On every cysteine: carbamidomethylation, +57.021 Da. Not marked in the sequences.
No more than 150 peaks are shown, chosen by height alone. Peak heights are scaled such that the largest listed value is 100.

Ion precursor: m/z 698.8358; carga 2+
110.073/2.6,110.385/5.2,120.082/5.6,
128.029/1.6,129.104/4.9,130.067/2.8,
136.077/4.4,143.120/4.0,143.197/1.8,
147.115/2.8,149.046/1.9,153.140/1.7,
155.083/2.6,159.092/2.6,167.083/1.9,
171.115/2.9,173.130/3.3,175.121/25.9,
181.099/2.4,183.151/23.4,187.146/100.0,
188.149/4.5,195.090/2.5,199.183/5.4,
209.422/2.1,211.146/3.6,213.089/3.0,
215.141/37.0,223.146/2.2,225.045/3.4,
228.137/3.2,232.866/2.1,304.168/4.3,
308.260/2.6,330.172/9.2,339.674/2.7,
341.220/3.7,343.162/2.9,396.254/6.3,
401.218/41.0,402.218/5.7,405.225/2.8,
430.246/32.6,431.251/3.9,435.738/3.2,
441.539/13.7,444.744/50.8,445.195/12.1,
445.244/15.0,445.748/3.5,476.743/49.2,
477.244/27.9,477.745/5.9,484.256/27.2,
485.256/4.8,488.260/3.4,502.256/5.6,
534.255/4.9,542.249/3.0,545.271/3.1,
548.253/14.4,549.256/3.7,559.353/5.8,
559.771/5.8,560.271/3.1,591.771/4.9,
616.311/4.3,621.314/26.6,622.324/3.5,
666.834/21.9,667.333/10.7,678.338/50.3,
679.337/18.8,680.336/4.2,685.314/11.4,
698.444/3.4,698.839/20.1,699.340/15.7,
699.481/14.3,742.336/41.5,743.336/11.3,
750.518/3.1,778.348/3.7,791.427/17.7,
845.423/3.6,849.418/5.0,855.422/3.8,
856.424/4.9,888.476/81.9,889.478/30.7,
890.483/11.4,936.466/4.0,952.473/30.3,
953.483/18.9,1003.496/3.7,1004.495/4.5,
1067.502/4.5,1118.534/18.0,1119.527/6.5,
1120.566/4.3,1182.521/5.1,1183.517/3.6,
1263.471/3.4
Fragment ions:
110.073 → imm. H
143.120 → int(LG-CO)
171.115 → int(LG)
175.121 → y1
183.151 → int(PL-CO)
187.146 → a2
188.149 → a2 isotope
195.090 → int(GH)
211.146 → int(PL)
213.089 → int(DP)
215.141 → b2
304.168 → y2
330.172 → b3
401.218 → y3
402.218 → y3 isotope
405.225 → int(PLGH)
444.744 → y8-CH4SO++
445.195 → b4
445.244 → y8-CH4SO++ isotope
445.748 → y8-CH4SO++ 2nd isotope
476.743 → y8++
477.244 → y8++ isotope
477.745 → y8++ 2nd isotope
484.256 → y4-CH4SO
485.256 → y4-CH4SO isotope
502.256 → y9-CH4SO++
534.255 → y9++
542.249 → b5
548.253 → y4
549.256 → y4 isotope
559.771 → y10-CH4SO++
560.271 → y10-CH4SO++ isotope
591.771 → y10++
621.314 → y5-CH4SO
666.834 → precursor-CH4SO++
667.333 → precursor-CH4SO++ isotope
678.338 → y6-CH4SO
679.337 → y6-CH4SO isotope
680.336 → y6-CH4SO 2nd isotope
685.314 → y5
698.839 → precursor++
699.340 → precursor++ isotope
742.336 → y6
743.336 → y6 isotope
791.427 → y7-CH4SO
849.418 → b8
855.422 → y7
888.476 → y8-CH4SO
889.478 → y8-CH4SO isotope
890.483 → y8-CH4SO 2nd isotope
952.473 → y8
953.483 → y8 isotope
1067.502 → y9
1118.534 → y10-CH4SO
1119.527 → y10-CH4SO isotope
1182.521 → y10
1183.517 → y10 isotope
Rank 1: TLDDPLGHM(ox)PER
Confidence: 0.99
Modified residues: oxidation on M9
Chemical formula: C58H93N17O21S
Theoretical neutral mass: 1395.6453 Da
Precursor error: +8.4 ppm
Bond coverage: 10 of 11
Species: Homo sapiens
Precursor neutral mass: 1395.657 Da
Order not fixed by the main ion series: T1-L2

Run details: Sample organism: Homo sapiens. Dissociation method: HCD.